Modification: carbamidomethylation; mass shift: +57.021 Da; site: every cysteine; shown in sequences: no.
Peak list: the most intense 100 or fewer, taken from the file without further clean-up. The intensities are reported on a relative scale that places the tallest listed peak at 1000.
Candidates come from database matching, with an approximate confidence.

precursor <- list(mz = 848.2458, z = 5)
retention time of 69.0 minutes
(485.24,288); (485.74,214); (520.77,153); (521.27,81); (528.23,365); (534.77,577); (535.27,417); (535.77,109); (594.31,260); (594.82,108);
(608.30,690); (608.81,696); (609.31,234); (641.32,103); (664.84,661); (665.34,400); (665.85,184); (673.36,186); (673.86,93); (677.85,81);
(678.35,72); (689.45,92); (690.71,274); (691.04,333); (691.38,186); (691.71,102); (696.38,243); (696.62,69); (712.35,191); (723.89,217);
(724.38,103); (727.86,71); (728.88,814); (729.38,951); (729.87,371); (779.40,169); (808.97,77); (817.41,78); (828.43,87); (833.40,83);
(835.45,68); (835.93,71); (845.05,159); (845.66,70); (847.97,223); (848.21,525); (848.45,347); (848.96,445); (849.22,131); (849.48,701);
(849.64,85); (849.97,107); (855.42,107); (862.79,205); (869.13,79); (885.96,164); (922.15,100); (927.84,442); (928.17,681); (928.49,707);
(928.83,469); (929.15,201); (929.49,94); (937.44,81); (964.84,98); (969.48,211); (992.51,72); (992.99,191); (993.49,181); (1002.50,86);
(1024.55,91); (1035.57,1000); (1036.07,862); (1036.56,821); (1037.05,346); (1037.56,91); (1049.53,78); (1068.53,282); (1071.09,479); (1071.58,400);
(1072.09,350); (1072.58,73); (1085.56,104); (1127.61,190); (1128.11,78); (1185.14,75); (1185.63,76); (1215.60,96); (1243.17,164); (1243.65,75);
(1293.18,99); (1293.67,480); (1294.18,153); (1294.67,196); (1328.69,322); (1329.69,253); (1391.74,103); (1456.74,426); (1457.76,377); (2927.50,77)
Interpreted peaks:
| m/z | ion |
|---|---|
| 689.45 | y6 |
| 1035.57 | y18++ |
| 690.71 | y18+++ |
| 1071.09 | y19++ +A |
| 1127.61 | y20++ +I |
| 1185.14 | y21++ +D |
| 1293.18 | y23++ +TD |
| 927.84 | y25+++ +PV |
| 855.42 | b8 |
| 969.48 | b9 +N |
| 485.24 | b9++ |
| 1068.53 | b10 +V |
| 534.77 | b10++ |
| 1215.60 | b11 +F |
| 608.30 | b11++ |
| 1328.69 | b12 +L |
| 664.84 | b12++ |
| 1456.74 | b13 +Q |
| 728.88 | b13++ |
| 528.23 | int PVTDD |
| 641.32 | int PVTDDI |
| 485.74 | b9++ iso1 |
| 535.27 | b10++ iso1 |
| 535.77 | b10++ iso2 |
| 608.81 | b11++ iso1 |
| 609.31 | b11++ iso2 |
| 665.34 | b12++ iso1 |
| 665.85 | b12++ iso2 |
| 729.38 | b13++ iso1 |
| 729.87 | b13++ iso2 |
| 928.17 | y25+++ iso1 |
| 928.49 | y25+++ iso2 |
| 928.83 | y25+++ iso3 |
| 1036.07 | y18++ iso1 |
| 1036.56 | y18++ iso2 |
| 1071.58 | y19++ iso1 |
| 1072.09 | y19++ iso2 |
| 1128.11 | y20++ iso1 |
| 1185.63 | y21++ iso1 |
| 1329.69 | b12 iso1 |
| 1457.76 | b13 iso1 |
Leading candidate: AAANHRYANVFLQPVTDDIAPGYHSIVQRPMDLSTIKK
Assignment confidence: 90%
Calculated mass: 4236.1902 Da
Mass error: +0.6 ppm
Explained intensity: 63%
Backbone bonds with an ion: 12 of 37
Species: Homo sapiens

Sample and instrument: The sample was prepared from Homo sapiens. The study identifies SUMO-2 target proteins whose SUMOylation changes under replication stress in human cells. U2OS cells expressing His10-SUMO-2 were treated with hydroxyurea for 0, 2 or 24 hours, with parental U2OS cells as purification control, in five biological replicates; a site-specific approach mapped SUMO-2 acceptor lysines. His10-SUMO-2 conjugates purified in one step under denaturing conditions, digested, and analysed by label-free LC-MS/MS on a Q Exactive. Digestion was done with trypsin. Fragmentation = HCD.